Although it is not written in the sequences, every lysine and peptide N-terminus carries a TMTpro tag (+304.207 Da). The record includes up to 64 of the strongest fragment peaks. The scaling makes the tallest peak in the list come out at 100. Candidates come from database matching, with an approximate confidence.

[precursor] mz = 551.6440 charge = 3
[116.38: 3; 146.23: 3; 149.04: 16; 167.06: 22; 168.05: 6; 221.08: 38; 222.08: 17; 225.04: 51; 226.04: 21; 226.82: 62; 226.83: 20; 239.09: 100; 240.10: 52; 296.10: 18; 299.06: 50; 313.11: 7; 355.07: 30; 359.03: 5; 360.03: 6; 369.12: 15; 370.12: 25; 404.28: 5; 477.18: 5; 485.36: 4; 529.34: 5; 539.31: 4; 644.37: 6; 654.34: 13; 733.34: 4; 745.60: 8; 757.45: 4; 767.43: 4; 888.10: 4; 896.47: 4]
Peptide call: YADLELDLIQR - 0.90
Mods: only the fixed ones; Elemental formula: C68[13C]7H122N16[15N]2O23; Monoisotopic mass: 1651.9106 Da; Precursor mass error: -0.2 ppm; Share of listed intensity explained: 6%; Bonds covered: 6 of 10; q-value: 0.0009; Source protein: Putative 2-component transcriptional regulator (Bd2575, Q6MK38); Protein's organism: Bdellovibrio bacteriovorus
Peak labels:
y4	529.34
y5	644.37
y6	757.45
b2	539.31
b3	654.34
b4	767.43
b5	896.47

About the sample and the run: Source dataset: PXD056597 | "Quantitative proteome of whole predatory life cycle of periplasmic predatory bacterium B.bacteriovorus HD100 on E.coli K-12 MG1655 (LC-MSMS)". The biological material was derived from Bdellovibrio bacteriovorus HD100. Sample conditions: strain: HD100 and K-12 MG1655; material: cell pellet; genotype: wild type; medium: Ca/HEPES buffer. The digest was prepared with trypsin. The mass spectrometer used for acquisition was Orbitrap Fusion Lumos.